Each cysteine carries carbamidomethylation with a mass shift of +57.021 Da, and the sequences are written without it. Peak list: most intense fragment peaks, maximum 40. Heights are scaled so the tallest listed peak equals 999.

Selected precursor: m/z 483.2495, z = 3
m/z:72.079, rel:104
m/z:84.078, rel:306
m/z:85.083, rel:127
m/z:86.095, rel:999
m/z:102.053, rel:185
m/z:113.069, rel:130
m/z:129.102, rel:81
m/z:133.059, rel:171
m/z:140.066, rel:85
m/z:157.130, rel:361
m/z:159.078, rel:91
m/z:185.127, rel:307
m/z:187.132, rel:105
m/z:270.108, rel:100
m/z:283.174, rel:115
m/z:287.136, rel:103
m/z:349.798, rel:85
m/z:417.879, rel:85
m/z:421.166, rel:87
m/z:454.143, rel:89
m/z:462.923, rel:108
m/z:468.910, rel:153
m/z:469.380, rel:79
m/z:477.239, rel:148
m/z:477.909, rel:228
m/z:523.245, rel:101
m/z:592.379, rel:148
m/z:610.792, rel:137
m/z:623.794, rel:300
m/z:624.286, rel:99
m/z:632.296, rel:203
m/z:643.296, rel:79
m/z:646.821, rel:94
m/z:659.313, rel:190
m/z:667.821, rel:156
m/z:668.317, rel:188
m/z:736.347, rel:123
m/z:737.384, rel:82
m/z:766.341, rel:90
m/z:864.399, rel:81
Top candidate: not identified
Precursor neutral mass: 1446.727 Da

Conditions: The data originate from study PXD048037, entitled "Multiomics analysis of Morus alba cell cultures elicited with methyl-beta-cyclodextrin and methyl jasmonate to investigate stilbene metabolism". The sample is from Morus alba. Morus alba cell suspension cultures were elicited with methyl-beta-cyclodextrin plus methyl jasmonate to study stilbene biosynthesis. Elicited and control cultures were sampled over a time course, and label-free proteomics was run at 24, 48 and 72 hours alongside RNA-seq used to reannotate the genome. The sample: material: suspension culture cells; extract: total protein, phenol extraction, tryptic digest. Digestion was done with trypsin. Fragmentation was carried out by CID, with 6550 iFunnel Q-TOF LC/MS as the instrument.